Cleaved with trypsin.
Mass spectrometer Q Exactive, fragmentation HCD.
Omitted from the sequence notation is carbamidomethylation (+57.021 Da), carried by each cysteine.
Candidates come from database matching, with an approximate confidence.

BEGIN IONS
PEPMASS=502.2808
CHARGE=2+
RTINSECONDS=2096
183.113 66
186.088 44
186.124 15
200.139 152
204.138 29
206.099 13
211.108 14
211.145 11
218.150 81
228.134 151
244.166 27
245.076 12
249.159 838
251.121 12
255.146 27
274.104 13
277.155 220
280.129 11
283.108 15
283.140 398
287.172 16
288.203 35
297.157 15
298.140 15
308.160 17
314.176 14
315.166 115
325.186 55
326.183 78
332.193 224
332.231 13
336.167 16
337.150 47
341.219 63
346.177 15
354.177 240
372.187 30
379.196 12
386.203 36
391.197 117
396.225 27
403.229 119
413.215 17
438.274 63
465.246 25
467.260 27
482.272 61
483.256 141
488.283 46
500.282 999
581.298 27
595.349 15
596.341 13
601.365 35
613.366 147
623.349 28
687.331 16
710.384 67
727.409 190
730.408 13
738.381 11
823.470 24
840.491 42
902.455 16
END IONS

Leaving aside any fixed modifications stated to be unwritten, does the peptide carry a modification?
No.

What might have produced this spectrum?
YLNLPANAK, probability 99%

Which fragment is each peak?
218.150 -> y(2) | 332.193 -> y(3) | 403.229 -> y(4) | 500.282 -> y(5) | 613.366 -> y(6) | 727.409 -> y(7) | 840.491 -> y(8) | 277.155 -> b(2) | 391.197 -> b(3) | 200.139 -> y(2)-H2O | 315.166 -> y(3)-NH3 | 386.203 -> y(4)-NH3 | 483.256 -> y(5)-NH3 | 596.341 -> y(6)-NH3 | 710.384 -> y(7)-NH3 | 823.470 -> y(8)-NH3 | 249.159 -> a(2) | 186.088 -> internal AN | 211.145 -> internal LP | 228.134 -> internal LN | 283.140 -> internal PAN | 325.186 -> internal NLP | 341.219 -> internal LNL | 354.177 -> internal PANA | 396.225 -> internal NLPA | 438.274 -> internal LNLP
Probably mixed in: TGDELAELR [z=2] - 274.104 -> b(3) | 288.203 -> y(2) | 488.283 -> y(4) | 601.365 -> y(5) | 730.408 -> y(6) | 902.455 -> y(8)